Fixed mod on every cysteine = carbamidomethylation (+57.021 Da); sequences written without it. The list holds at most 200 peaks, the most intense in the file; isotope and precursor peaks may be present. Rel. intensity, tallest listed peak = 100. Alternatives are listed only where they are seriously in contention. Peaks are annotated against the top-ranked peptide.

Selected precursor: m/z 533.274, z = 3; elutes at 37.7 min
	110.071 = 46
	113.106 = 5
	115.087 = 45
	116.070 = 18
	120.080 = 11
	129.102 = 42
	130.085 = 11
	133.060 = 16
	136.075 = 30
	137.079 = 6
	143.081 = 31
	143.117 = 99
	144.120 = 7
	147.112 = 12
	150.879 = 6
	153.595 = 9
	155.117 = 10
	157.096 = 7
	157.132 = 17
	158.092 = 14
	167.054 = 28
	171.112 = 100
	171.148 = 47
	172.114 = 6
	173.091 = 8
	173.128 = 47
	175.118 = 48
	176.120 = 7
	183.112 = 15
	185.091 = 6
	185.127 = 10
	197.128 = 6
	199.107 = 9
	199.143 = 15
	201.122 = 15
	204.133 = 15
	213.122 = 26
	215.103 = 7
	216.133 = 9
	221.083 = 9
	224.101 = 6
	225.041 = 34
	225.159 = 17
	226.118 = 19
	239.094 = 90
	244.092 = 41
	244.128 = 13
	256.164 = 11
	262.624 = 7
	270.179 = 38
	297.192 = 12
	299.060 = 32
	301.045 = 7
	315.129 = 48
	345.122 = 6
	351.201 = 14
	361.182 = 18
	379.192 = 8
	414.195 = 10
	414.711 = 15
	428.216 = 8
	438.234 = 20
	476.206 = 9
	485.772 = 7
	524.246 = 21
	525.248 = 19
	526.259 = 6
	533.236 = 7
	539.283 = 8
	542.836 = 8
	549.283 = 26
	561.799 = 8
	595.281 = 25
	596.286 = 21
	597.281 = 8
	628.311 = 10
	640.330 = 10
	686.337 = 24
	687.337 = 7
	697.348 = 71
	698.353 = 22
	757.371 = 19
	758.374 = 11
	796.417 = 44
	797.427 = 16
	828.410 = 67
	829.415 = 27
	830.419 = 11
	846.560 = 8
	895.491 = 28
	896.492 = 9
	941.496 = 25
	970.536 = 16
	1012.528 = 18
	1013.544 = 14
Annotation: 175.12 is y(1) +R | 549.28 is y(4) +CTI | 686.34 is y(5) +H | 757.37 is y(6) +A | 379.19 is y(6)^2+ | 828.41 is y(7) +A | 414.71 is y(7)^2+ | 941.50 is y(8) +I | 1012.53 is y(9) +A | 628.31 is y(11)^2+ +DQ | 143.08 is b(2) +AA | 244.13 is b(3) +T | 158.09 is y(1)-NH3 | 561.80 is y(10)-H2O^2+ | 226.12 is b(3)-H2O | 115.09 is a(2) | 216.13 is a(3) | 256.16 is int. AIA | 315.13 is int. DQA | 414.20 is int. VDQA | 110.07 is imm. H | 176.12 is y(1) 13C | 687.34 is y(5) 13C | 758.37 is y(6) 13C | 829.42 is y(7) 13C | 830.42 is y(7) 13C2
Candidate: AATVDQAIAAHCTIR
Probability correct: 99%
Mods: only the fixed ones | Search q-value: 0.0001 | Protein's organism: Nitrospira moscoviensis
Probably mixed in: AVVVGTTSFGK [z=2] - 147.11 is y(1) | 171.11 is b(2) | 204.13 is y(2) | 270.18 is b(3) | 351.20 is y(3) | 438.23 is y(4) | 539.28 is y(5) | 640.33 is y(6) | 697.35 is y(7) | 796.42 is y(8)

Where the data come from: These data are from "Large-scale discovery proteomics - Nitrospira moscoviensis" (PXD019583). The sample derives from Nitrospira moscoviensis. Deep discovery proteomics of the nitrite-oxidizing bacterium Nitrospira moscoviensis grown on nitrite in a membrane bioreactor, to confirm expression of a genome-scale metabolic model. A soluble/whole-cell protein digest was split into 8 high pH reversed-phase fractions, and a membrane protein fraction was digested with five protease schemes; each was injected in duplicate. Sample details: run type: fraction series; strain: M-1; genome: NZ_CP011801.1; material: cells; medium: NOB mineral salts medium with nitrite; setting: membrane bioreactor, steady state; extract: soluble protein fraction, high pH reversed-phase fractionated; fraction: high pH fraction 4. The sample was digested using trypsin. Tandem mass spectra were obtained on Q Exactive.